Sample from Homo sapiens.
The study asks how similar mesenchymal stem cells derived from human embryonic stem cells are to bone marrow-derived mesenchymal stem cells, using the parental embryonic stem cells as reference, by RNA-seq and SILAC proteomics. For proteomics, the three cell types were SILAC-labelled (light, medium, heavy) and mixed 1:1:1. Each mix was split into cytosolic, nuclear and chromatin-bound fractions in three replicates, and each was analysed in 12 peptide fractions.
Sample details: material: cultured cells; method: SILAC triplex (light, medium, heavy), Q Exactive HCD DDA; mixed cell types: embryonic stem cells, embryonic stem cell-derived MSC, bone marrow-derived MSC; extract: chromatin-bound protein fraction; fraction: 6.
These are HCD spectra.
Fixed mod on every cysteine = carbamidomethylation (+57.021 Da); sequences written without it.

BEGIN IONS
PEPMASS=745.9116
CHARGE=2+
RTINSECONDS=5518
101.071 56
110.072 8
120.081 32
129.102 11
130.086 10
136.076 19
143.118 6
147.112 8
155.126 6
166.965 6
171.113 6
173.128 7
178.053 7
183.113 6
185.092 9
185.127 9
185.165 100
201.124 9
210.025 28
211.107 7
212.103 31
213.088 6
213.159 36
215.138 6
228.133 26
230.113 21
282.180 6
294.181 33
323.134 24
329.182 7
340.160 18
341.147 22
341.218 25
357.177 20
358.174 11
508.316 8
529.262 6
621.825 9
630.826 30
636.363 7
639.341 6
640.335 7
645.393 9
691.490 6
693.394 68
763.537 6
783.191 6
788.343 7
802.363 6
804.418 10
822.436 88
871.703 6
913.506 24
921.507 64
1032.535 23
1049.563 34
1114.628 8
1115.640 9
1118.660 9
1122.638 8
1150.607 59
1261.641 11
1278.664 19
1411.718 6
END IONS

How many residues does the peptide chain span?
14 residues in total.

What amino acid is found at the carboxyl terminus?
It is lysine (K).

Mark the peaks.
147.112 y1
294.181 y2
508.316 y4
636.363 y6
693.394 y7
822.436 y8
921.507 y9
1049.563 y10
1150.607 y11
1278.664 y12
213.159 b2
341.218 b3
129.102 y1-H2O
130.086 y1-NH3
804.418 y8-H2O
1032.535 y10-NH3
1261.641 y12-NH3
630.826 y12-H2O^2+
185.165 a2
212.103 int(QT-H2O)
215.138 int(TL)
228.133 int(VQ)
230.113 int(QT)
329.182 int(VQT)
340.160 int(QTQ-H2O)
357.177 int(QVE)
358.174 int(QTQ)
101.071 imm(Q)
120.081 imm(F)

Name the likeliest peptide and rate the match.
LVQTQVEGGATLFK
ID confidence: 99%

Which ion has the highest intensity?
The peak at m/z 185.165 is a2: the first 2 residues (LV), charge 1+, minus CO.

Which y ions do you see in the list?
y1, y2, y4, y6, y7, y8, y9, y10, y11 and y12.